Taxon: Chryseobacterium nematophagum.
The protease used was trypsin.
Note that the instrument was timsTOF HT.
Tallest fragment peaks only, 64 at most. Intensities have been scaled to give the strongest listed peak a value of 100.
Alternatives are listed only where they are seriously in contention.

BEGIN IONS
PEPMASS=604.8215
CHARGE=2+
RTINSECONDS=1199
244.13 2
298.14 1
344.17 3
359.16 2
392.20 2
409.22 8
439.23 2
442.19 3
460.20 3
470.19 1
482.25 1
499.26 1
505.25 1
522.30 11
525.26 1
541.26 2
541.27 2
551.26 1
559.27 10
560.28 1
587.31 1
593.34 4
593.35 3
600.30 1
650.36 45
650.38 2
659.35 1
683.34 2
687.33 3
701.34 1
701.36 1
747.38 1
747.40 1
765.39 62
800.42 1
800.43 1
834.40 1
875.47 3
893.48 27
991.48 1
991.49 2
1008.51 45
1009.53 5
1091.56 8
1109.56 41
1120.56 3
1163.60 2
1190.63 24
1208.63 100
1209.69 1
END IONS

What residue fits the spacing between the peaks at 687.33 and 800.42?
The gap is 113.09, which matches leucine or isoleucine (L/I), residue mass 113.08.

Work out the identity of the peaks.
y3+ 409.22
y4+ 522.30
y5+ 593.34
y6+ 650.36
y7+ 765.39
y8+ 893.48
y9+ 1008.51
y10+ 1109.56
b5+ 559.27
b7+ 687.33
b7++ 344.17
b8+ 800.42
b9++ 482.25
y3-NH3+ 392.20
y7-H2O+ 747.38
y8-H2O+ 875.47
y9-NH3+ 991.49
y10-H2O+ 1091.56
b3-H2O+ 298.14
b5-H2O+ 541.27
p+ 1208.63
int(DKD) 359.16
int(TDKD) 460.20

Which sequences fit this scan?
VTDKDGAIYAR
Conf.: confident, 99%
Lower-ranked matches: none